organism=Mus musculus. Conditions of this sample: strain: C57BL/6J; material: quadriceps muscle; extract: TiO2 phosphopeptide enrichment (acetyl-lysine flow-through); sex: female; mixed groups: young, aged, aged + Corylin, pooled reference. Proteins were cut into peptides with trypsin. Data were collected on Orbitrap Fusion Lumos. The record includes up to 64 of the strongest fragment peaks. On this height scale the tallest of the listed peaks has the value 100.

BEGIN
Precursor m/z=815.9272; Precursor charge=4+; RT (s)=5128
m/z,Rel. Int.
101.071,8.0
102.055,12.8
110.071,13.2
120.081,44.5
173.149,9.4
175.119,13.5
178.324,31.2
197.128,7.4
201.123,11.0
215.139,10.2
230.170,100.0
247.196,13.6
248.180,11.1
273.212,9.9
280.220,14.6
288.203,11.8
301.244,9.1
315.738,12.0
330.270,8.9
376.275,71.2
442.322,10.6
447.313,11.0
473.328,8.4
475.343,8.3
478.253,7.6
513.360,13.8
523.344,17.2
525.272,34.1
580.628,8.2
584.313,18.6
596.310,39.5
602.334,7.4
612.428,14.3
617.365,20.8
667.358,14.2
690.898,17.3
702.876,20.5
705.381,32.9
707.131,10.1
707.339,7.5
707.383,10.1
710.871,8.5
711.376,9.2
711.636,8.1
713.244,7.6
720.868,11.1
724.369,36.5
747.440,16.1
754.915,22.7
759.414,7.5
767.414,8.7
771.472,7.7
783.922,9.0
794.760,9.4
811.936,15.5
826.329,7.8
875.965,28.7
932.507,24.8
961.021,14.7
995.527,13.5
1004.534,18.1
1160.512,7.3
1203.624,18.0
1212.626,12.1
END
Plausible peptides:
1. [TMT6plex]-AC[Methylthio]NC[Methylthio]LLLK[TMT6plex]VNQIGSVTESIQAC[Methylthio]K[TMT6plex] | 99%
Formula: C129[13C]12H245N32[15N]3O39S6 | Error: -3.2 ppm | Backbone bonds with an ion: 14 of 22 | Protein match: Beta-enolase (Eno3, P21550) | Residues: 336-358 | Species: Mus musculus | Order not shown by the fragments: A1-C4, L6-K8, V15-S18
Labelled peaks: {"intact tag": 230.170, "y(1)": 376.275, "y(3)": 596.310, "y(4)": 724.369, "y(2)": 525.272, "b(8)++": 705.381, "b(11)++": 875.965, "b(12)++": 932.507, "b(9)++": 754.915, "b(14)++": 1004.534, "b(18)-H2O++": 1203.624, "b(10)++": 811.936, "b(13)++": 961.021, "b(14)-H2O++": 995.527, "imm(E)": 102.055, "b(18)++": 1212.626, "a(1)": 273.212, "imm(Q)": 101.071, "b(5)": 826.329, "b(4)": 713.244, "y(4)-NH3": 707.339}